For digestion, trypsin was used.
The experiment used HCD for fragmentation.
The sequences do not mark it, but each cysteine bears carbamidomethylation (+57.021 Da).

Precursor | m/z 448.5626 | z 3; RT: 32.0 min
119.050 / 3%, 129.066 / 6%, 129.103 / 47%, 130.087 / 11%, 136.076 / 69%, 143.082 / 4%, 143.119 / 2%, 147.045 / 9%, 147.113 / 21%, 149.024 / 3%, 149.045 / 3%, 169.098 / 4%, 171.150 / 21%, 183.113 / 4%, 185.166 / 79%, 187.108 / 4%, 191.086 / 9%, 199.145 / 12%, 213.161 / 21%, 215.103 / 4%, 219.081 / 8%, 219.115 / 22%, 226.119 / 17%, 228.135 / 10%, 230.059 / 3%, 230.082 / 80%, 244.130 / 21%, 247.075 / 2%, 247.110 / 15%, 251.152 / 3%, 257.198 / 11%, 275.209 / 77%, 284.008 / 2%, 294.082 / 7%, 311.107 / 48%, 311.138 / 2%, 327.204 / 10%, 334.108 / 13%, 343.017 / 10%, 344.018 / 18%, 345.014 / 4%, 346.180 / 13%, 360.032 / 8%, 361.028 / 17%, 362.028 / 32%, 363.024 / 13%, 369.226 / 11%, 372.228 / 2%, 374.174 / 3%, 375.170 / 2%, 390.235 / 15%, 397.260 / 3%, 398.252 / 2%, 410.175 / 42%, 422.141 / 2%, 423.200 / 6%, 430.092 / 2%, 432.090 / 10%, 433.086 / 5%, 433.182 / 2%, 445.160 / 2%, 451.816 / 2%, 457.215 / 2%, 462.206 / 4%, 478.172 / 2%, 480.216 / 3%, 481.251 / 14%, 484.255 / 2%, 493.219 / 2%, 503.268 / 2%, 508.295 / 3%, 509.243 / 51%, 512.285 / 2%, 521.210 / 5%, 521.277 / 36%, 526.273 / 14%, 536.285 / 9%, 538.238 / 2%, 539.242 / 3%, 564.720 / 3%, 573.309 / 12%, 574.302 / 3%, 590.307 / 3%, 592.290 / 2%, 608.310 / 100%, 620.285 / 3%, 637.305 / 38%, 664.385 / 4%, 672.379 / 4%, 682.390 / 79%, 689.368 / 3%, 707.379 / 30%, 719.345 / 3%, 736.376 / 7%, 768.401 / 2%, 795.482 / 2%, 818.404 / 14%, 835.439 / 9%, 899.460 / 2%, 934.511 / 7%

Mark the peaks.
[(147.11, "y1 +K"), (275.21, "y2 +K"), (390.24, "y3 +D"), (521.28, "y4 +M"), (608.31, "y5 +S"), (707.38, "y6 +V"), (835.44, "y7 +Q"), (934.51, "y8 +V"), (311.11, "b2 +YM[Oxidation]"), (410.18, "b3 +V"), (509.24, "b4 +V"), (637.31, "b5 +Q"), (736.38, "b6 +V"), (129.10, "y1-H2O"), (130.09, "y1-NH3"), (257.20, "y2-H2O"), (372.23, "y3-H2O"), (187.11, "y3-NH3²⁺"), (503.27, "y4-H2O"), (689.37, "y6-H2O"), (818.40, "y7-NH3"), (247.11, "b2-CH4SO"), (346.18, "b3-CH4SO"), (573.31, "b5-CH4SO"), (719.35, "b6-NH3"), (481.25, "a4"), (171.15, "int. VV-CO"), (191.09, "int. SM-CO"), (199.15, "int. VV"), (219.08, "int. SM"), (228.14, "int. VQ"), (244.13, "int. DK"), (247.08, "int. MD"), (327.20, "int. VVQ"), (334.11, "int. SMD"), (375.17, "int. MDK"), (462.21, "int. SMDK"), (136.08, "Imm-Y")]

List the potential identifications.
YM[Oxidation]VVQVSMDKK
Est. probability: 99%
Alternative assignments: none in contention

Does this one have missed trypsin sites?
1; cleavage was missed after K10.